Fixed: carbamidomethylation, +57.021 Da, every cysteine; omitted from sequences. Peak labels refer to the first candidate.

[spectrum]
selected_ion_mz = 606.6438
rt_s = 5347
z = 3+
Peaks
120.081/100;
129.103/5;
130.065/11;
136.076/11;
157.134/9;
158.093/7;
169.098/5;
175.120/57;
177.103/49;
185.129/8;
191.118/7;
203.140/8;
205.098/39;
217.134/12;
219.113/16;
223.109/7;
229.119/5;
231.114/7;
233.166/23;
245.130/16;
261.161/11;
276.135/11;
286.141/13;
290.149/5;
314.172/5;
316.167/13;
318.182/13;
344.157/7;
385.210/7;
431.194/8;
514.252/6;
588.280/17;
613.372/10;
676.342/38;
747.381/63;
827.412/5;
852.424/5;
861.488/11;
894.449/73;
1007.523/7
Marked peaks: 175.120: y_1 +R | 852.424: y_7 | 261.161: b_2 +IF | 158.093: y_1-NH3 | 747.381: y_6-H2O | 233.166: a_2 | 120.081: imm(F) | 136.076: imm(Y)
Rank 1: IFSYLNDISFADEKR
Confidence: 0.60
Could also be: -
Neutral mass: 1816.910 Da

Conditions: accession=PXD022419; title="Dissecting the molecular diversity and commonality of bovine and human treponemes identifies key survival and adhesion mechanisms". Conditions of this sample: organism: Treponema sp. T19; material: cell pellet. Digestion enzyme: trypsin. MS used: Q Exactive.